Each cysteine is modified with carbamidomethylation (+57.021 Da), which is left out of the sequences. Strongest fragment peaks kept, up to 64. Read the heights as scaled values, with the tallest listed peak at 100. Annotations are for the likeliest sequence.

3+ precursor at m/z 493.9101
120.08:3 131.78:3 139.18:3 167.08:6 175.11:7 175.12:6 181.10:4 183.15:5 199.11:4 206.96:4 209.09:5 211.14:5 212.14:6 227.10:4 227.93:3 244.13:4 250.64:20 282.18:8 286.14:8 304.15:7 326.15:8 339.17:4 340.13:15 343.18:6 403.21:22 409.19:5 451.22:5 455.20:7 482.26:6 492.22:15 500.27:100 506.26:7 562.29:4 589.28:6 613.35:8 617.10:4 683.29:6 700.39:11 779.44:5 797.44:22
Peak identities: 175.12 y(1), 183.15 internal LP-CO, 199.11 a(2), 209.09 b(2)-H2O, 211.14 internal LP, 227.10 b(2), 250.64 y(4)²⁺, 326.15 internal PMP, 340.13 b(3)-H2O, 403.21 y(3), 455.20 b(4), 482.26 y(4)-H2O, 500.27 y(4), 613.35 y(5), 683.29 b(6), 700.39 y(6), 779.44 y(7)-H2O, 797.44 y(7)
Best hit: EPMPPMPSLPPMR
Est. probability: 99%
Monoisotopic mass: 1478.7084 Da | Mass error: +0.0 ppm | Cleavages seen: 8 of 12 | Order taken from the database: E1-P2, M3-P4, P5-M6, P11-M12

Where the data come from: The study's record names Spodoptera frugiperda and Trichoplusia ni. Sample conditions: strain: High Five; material: cells; extract: tryptic peptides, high pH reversed-phase prefractionated; method: MaxQuant Andromeda peak list, HCD FTMS. Protease for the digest: trypsin. The software merged each recognised isotope cluster into one peak at charge 1.